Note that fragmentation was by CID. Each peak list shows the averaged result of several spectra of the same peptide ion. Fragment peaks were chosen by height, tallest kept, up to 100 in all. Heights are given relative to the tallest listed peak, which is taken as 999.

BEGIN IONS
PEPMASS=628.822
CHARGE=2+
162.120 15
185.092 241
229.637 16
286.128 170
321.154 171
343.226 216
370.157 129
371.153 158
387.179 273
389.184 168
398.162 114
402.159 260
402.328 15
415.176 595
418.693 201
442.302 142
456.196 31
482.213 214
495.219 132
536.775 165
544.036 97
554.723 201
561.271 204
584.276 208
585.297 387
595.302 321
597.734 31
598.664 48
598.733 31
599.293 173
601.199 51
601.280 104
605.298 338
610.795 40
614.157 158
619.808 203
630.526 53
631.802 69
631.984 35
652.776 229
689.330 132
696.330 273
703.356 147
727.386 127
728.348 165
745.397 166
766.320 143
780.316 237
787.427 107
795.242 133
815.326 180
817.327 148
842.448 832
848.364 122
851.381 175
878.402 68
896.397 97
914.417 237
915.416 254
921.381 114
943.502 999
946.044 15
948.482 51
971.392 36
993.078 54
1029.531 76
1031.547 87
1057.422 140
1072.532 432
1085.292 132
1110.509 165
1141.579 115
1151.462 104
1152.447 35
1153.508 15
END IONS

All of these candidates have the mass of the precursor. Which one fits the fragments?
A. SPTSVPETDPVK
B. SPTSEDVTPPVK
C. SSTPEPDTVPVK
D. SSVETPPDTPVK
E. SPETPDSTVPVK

Candidate E.

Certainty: 0.99
Peak annotations:
943.502 → y9
842.448 → y8
415.176 → b4
1072.532 → y10
585.297 → y11^2
387.179 → a4
915.416 → b9 iso1
185.092 → b2
914.417 → b9
343.226 → y3
619.808 → parent-18^2
815.326 → b8
286.128 → a3
745.397 → y7
536.775 → y10^2
1110.509 → b11
442.302 → y4
727.386 → y7-18
896.397 → b9-18